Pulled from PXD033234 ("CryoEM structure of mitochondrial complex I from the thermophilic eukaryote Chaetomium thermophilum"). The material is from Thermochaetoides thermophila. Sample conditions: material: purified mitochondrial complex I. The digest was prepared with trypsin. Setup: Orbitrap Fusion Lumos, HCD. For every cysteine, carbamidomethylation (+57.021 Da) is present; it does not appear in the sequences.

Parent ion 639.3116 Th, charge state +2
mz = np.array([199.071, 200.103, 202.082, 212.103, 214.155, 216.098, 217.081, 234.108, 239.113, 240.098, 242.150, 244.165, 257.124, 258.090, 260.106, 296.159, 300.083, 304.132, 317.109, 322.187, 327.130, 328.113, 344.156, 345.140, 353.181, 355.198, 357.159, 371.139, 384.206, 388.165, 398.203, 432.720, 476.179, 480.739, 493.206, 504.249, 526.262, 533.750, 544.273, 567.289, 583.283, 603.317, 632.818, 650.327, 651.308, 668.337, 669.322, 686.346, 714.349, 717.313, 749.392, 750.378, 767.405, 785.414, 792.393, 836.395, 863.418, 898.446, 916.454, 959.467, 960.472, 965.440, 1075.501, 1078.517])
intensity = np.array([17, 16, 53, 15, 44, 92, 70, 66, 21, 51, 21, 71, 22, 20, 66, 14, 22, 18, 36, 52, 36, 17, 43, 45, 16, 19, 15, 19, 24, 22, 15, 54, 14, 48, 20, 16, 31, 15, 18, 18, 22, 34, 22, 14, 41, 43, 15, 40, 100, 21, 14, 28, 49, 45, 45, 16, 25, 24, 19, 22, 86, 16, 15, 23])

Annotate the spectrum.
234.108,y2
493.206,y4
965.440,y9
242.150,b2
686.346,b7
785.414,b8
916.454,b9
216.098,y2-H2O
217.081,y2-NH3
344.156,y3-H2O
345.140,y3-NH3
476.179,y4-NH3
296.159,b3-NH3
353.181,b4-NH3
567.289,b6-H2O
668.337,b7-H2O
669.322,b7-NH3
767.405,b8-H2O
898.446,b9-H2O
214.155,a2
388.165,internal MQQ

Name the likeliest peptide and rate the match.
QIAGSQTVMQQS
Confidence: confident
Likely also present: SNDPCVVMEPK (2+, m/z 638.29): b2 202.082, y2 244.165, b3 317.109, y4 504.249, y5 603.317, y8 959.467